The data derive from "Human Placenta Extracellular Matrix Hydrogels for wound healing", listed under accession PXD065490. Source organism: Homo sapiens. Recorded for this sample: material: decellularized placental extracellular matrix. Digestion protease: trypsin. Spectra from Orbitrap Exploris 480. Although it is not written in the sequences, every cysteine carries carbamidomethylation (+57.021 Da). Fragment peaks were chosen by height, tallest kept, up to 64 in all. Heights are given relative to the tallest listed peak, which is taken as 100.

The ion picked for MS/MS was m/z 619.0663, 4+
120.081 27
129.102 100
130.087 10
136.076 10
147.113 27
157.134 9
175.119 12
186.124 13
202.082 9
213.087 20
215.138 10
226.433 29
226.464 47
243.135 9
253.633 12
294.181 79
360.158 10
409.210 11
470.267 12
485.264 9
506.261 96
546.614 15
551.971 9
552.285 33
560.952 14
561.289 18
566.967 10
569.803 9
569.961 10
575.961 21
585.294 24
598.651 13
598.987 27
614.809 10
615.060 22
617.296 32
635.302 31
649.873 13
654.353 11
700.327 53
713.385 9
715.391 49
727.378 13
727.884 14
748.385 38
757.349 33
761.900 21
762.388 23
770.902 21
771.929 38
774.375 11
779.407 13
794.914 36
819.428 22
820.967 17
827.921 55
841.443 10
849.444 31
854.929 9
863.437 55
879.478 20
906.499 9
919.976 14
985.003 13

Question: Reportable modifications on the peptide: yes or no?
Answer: None.

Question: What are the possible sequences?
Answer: RIAEDDGKPRPAFSNALEPDFK
Est. probability: 0.99

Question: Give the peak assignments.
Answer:
* 129.102 = y1-H2O
* 506.261 = y4
* 294.181 = y2
* 863.437 = b16^2+
* 827.921 = b15^2+
* 700.327 = b6
* 748.385 = y6
* 794.914 = y14^2+
* 757.349 = b7
* 552.285 = b15^3+
* 617.296 = y5-H2O
* 635.302 = y5
* 147.113 = y1
* 120.081 = imm(F)
* 585.294 = b5
* 762.388 = b14-NH3^2+
* 819.428 = y7
* 615.060 = prec-NH3^4+ M+1
* 761.900 = b14-H2O^2+
* 575.961 = b16^3+
* 770.902 = b14^2+
* 213.087 = PD internal
* 561.289 = b10-NH3^2+
* 727.884 = b13^2+ M+1
* 919.976 = b17^2+
* 186.124 = GK internal
* 727.378 = b13^2+
* 253.633 = y4^2+
* 470.267 = b4
* 409.210 = y3
* 215.138 = LE-CO internal
* 360.158 = PDF internal
* 614.809 = prec-NH3^4+
* 130.087 = y1-NH3
* 485.264 = b13^3+
* 569.803 = b10^2+
* 202.082 = SN internal
* 243.135 = LE internal
* 854.929 = b16-NH3^2+

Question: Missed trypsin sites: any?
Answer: 1 (after R1).